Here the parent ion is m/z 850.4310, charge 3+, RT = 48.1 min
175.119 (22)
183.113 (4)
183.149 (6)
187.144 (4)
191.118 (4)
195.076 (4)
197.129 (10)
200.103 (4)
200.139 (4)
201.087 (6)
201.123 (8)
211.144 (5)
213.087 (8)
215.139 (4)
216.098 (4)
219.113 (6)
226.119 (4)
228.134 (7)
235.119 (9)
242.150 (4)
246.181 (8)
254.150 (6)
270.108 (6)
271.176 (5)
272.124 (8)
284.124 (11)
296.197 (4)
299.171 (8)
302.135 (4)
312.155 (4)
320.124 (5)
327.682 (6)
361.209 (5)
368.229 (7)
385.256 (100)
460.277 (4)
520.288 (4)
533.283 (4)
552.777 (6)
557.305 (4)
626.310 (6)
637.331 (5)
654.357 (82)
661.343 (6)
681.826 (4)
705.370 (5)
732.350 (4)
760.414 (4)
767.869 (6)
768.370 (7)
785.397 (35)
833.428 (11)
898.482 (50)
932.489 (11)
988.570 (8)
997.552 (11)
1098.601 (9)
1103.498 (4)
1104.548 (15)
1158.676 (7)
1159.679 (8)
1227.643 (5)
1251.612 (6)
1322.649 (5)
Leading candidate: ATPHINAQVGDFAETVLMPGDPLR (prob. 99%)
Modifications: none
Molecular formula: C112H177N31O35S
Error: -1.3 ppm
Backbone bonds with an ion: 15 of 23
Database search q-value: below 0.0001
Neutral mass: 2548.271 Da
Residues whose order the peaks leave open: A1-I5, N6-A7, G10-D11, G20-D21, P22-L23
Interpreted peaks:
175.12,y1
183.11,internal-TV-H2O
183.15,internal-PL-CO
191.12,internal-FA-CO
200.10,internal-AQ
200.14,internal-IN-CO
201.09,internal-AE
201.12,internal-TV
211.14,internal-PL
213.09,internal-DP
219.11,internal-FA
228.13,internal-IN
235.12,internal-PH
242.15,a3
270.11,internal-PGD
271.18,y2-NH3
272.12,internal-VGD
284.12,internal-AET-H2O
299.17,internal-INA
302.14,internal-AET
320.12,internal-GDF
327.68,y6++
368.23,y3-NH3
385.26,y3
520.29,b5
533.28,internal-PHINA
552.78,b11++
557.31,y5
626.31,b12++
637.33,y6-NH3
654.36,y6
661.34,internal-PHINAQ
705.37,b7
767.87,b15-H2O++
768.37,y7-NH3
785.40,y7
833.43,b8
898.48,y8
932.49,b9
997.55,y9
1098.60,y10
1104.55,b11
1227.64,y11
1251.61,b12
1322.65,b13
Probable second peptide in the scan: LGIGAQGLGGLTTVVDVK, charge 2, m/z 849.49; its peaks: y2 246.18, y3 361.21, y4 460.28, y10 988.57, y12 1158.68

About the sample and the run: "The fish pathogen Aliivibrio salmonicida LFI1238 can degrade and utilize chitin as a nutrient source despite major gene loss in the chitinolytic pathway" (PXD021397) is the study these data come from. Organism of origin: Aliivibrio salmonicida LFI1238. Recorded for this sample: strain: LFI1238; medium: minimal medium with 1% beta-chitin as sole carbon source; time: mid-exponential phase. The proteins underwent trypsin digestion. Acquired on Q Exactive with HCD.